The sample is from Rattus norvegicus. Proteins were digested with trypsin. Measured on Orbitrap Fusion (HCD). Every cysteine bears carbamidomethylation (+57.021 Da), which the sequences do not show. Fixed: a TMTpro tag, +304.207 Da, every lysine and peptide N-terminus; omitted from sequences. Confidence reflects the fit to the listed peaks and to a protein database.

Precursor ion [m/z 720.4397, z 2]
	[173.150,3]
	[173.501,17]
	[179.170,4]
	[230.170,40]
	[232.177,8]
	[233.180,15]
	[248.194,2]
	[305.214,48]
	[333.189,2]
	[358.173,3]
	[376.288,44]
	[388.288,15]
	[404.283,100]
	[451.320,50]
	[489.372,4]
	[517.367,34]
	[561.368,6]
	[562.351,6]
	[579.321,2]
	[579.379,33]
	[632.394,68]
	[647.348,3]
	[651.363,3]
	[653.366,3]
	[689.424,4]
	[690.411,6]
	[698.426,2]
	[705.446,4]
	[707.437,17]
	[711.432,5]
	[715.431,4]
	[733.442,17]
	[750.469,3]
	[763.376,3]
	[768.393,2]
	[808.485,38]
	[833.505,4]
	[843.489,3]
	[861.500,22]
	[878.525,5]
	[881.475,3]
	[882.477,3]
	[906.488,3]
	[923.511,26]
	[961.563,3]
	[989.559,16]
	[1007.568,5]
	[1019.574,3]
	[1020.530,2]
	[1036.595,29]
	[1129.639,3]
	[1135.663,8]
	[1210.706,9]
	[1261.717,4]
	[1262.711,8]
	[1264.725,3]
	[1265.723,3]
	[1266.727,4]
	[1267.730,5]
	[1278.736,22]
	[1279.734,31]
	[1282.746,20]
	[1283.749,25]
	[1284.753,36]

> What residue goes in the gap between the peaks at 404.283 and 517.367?
Gap 113.084: leucine or isoleucine (L/I), residue mass 113.084.

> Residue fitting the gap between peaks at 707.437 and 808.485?
The observed gap, 101.048, agrees with the residue mass of threonine (T), 101.048.

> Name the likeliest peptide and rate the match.
VIDTQQK (0.99)

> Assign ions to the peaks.
404.283 b1, 632.394 b3, 451.320 y1, 305.214 cleaved tag, 376.288 a1, 808.485 y4, 517.367 b2, 579.379 y2, 1036.595 y6, 923.511 y5, 861.500 b5, 707.437 y3, 733.442 b4, 989.559 b6, 562.351 y2-NH3, 690.411 y3-NH3, 561.368 y2-H2O, 711.432 precursor-H2O^2, 689.424 y3-H2O, 705.446 a4, 833.505 a5, 715.431 b4-H2O, 489.372 a2, 1019.574 y6-NH3, 843.489 b5-H2O, 906.488 y5-NH3, 358.173 internal-TQQ, 961.563 a6

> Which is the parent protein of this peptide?
Prefoldin subunit 1 (Pfdn1, A0A8I6A4I0), residues 20 to 26.

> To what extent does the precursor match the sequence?
Theoretical m/z = 720.4393, thus error = +0.5 ppm.

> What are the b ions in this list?
b1, b2, b3, b4, b5 and b6.